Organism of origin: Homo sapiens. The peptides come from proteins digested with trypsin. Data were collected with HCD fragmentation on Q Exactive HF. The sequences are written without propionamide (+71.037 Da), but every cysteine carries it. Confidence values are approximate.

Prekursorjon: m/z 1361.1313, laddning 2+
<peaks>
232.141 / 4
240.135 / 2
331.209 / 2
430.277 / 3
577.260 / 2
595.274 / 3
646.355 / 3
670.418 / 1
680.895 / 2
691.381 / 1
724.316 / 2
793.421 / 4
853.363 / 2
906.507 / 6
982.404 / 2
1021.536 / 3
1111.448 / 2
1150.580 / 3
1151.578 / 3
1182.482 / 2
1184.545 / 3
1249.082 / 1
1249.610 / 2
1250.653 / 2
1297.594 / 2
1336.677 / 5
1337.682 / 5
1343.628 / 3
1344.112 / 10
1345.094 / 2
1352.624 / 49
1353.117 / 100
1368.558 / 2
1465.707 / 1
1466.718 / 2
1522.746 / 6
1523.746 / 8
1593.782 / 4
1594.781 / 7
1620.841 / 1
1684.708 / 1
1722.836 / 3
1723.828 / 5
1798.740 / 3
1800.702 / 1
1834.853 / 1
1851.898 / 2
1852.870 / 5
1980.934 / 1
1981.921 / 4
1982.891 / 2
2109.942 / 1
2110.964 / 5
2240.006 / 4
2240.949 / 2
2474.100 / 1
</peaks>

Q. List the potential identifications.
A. QPEKEEEEEAGESVEDIFSEVVGR (99%)

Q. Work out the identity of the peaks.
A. 232.141: y2 +GR, 331.209: y3 +V, 430.277: y4 +V, 646.355: y6 +SE, 793.421: y7 +F, 906.507: y8 +I, 1021.536: y9 +D, 1150.580: y10 +E, 1336.677: y12 +SV, 1465.707: y13 +E, 1522.746: y14 +G, 1593.782: y15 +A, 1722.836: y16 +E, 1980.934: y18 +EE, 2109.942: y19 +E, 1834.853: y17-NH3, 595.274: b5-NH3, 724.316: b6-NH3, 853.363: b7-NH3, 982.404: b8-NH3, 1111.448: b9-NH3, 1182.482: b10-NH3, 1368.558: b12-NH3, 1798.740: b16-NH3, 1352.624: p-NH3 2+, 1151.578: y10 isotope, 1337.682: y12 isotope, 1353.117: p-NH3 2+ isotope, 1466.718: y13 isotope, 1523.746: y14 isotope, 1594.781: y15 isotope, 1723.828: y16 isotope

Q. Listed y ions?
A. y2, y3, y4, y6, y7, y8, y9, y10, y12, y13, y14, y15, y16, y18 and y19.

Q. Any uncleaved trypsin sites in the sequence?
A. Missed after K4; count 1.